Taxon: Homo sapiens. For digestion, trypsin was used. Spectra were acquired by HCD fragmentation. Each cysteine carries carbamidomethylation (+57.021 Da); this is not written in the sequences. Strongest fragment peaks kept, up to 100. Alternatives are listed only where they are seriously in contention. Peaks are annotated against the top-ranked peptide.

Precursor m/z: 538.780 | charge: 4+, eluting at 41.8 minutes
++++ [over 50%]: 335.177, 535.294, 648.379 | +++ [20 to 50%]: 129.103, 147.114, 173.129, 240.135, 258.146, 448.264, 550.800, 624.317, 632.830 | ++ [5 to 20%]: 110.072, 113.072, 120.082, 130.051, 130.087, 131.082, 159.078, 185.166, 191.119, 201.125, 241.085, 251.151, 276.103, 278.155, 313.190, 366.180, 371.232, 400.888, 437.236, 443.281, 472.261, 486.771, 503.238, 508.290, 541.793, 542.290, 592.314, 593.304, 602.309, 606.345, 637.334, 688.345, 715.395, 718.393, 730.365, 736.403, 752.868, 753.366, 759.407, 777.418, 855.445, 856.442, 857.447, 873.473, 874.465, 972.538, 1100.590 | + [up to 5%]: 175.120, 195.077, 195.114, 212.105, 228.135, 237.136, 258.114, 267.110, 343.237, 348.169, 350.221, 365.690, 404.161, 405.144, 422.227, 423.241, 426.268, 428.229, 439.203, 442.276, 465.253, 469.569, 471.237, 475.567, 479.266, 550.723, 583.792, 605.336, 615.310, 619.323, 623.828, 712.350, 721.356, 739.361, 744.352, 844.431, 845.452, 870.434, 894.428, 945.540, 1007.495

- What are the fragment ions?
  147.11 y1 +K
278.16 y2 +M
335.18 y3 +G
448.26 y4 +L
535.29 y5 +S
648.38 y6 +L
777.42 y7 +E
159.08 b2 +GT
258.15 b3 +V
371.23 b4 +I
508.29 b5 +H
637.33 b6 +E
736.40 b7 +V
437.24 b8(2+) +H
972.54 b9 +V
486.77 b9(2+)
1100.59 b10 +Q
550.80 b10(2+)
624.32 b11(2+) +M[Oxidation]
688.35 b12(2+) +Q
752.87 b13(2+) +E
129.10 y1-H2O
130.09 y1-NH3
759.41 y7-H2O
240.14 b3-H2O
619.32 b6-H2O
718.39 b7-H2O
855.45 b8-H2O
428.23 b8-H2O(2+)
541.79 b10-H2O(2+)
542.29 b10-NH3(2+)
615.31 b11-H2O(2+)
744.35 b13-NH3(2+)
131.08 a2
343.24 a4
173.13 int. TV-CO
201.13 int. TV
228.14 int. VQ
237.14 int. VH
251.15 int. IH
267.11 int. HE
276.10 int. QM[Oxidation]
348.17 int. HEV-H2O
350.22 int. VIH
366.18 int. HEV
404.16 int. QM[Oxidation]Q
405.14 int. M[Oxidation]QE
479.27 int. VIHE
503.24 int. HEVH
110.07 H immonium
753.37 b13(2+) 13C

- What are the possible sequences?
  1. GTVIHEVHVQM[Oxidation]QELSLGMK (0.99)